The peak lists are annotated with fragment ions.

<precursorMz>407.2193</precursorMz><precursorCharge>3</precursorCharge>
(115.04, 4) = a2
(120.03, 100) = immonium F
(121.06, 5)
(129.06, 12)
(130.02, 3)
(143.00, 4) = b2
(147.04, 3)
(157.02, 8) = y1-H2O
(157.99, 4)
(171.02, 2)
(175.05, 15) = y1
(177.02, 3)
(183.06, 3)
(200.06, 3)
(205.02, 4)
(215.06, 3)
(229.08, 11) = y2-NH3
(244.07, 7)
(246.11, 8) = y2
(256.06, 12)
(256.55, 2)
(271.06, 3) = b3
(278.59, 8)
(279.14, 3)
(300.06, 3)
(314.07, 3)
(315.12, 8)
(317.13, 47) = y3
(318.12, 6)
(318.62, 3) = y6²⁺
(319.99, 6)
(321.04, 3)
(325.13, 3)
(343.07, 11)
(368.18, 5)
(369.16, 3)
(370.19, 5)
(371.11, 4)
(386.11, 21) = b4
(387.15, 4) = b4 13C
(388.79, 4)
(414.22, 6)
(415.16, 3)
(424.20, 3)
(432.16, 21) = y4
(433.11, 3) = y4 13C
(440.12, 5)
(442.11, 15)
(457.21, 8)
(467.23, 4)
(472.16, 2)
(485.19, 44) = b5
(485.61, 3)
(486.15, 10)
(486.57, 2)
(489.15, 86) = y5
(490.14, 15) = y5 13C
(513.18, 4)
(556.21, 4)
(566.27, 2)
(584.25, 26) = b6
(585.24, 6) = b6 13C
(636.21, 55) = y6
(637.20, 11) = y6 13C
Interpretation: AAKDVVFGDAAR (99%)
PTMs: none; Formula: C53H86N16O17; Precursor error: +0.3 ppm; Intensity explained: 70%; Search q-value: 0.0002; From protein: Chaperonin GroEL (groEL, Q0KDR7); Position in protein: 2-13

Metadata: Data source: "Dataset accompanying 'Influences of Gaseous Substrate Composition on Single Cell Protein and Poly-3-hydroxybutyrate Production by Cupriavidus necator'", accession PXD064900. The sample under study is from Cupriavidus necator H16. Cupriavidus necator was grown in bioreactors on different H2:CO2 gas ratios (1:1, 3:1, 8:1) to study single cell protein and PHB production. Cell pellets were sampled on days 0, 1 and 7 for label-free proteomics to compare protein expression across gas ratios and time. Proteins were proteolysed with trypsin. Run on Orbitrap Fusion Lumos. The fragment scans are low resolution (about ±0.5 m/z).